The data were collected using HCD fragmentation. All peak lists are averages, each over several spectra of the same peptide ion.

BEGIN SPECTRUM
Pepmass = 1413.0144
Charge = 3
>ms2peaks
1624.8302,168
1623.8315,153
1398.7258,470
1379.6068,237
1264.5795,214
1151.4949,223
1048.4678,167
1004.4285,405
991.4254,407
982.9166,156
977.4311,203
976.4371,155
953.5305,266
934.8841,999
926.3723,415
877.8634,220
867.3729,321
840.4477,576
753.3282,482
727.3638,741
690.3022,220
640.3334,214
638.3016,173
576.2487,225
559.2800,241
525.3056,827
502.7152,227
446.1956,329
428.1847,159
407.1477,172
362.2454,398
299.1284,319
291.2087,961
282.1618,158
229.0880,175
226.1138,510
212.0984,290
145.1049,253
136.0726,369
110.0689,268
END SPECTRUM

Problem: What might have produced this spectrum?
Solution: (itraq4)-HNQNDNHFLDTC(cam)NNIIYENIPQPNSFIISDYAK(itraq4)
Confidence in the match: very high, 99%

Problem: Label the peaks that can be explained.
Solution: 291.2087 = y1 +K(itraq4), 362.2454 = y2 +A, 525.3056 = y3 +Y, 640.3334 = y4 +D, 727.3638 = y5 +S, 840.4477 = y6 +I, 953.5305 = y7 +I, 1398.7258 = y11, 1623.8315 = y13 +PQ, 282.1618 = b1 +(itraq4)-H, 638.3016 = b4 +NQN, 753.3282 = b5 +D, 867.3729 = b6 +N, 1004.4285 = b7 +H, 502.7152 = b7(2+), 1151.4949 = b8 +F, 576.2487 = b8(2+), 1264.5795 = b9 +L, 1379.6068 = b10 +D, 690.3022 = b10(2+), 877.8634 = b13(2+) +TC(cam)N, 934.8841 = b14(2+) +N, 991.4254 = b15(2+) +I, 926.3723 = b14-NH3(2+), 982.9166 = b15-NH3(2+), 976.4371 = a7, 212.0984 = internal-PN, 226.1138 = internal-PQ, 229.0880 = internal-NN, 299.1284 = internal-PNS, 407.1477 = internal-YEN, 446.1956 = internal-PNSF, 559.2800 = internal-PNSFI, 110.0689 = imm(H), 136.0726 = imm(Y), 145.1049 = whole tag, 1624.8302 = y13+i

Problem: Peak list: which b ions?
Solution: b1, b4, b5, b6, b7, b8, b9, b10, b13, b14 and b15.

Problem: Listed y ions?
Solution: y1, y2, y3, y4, y5, y6, y7, y11 and y13.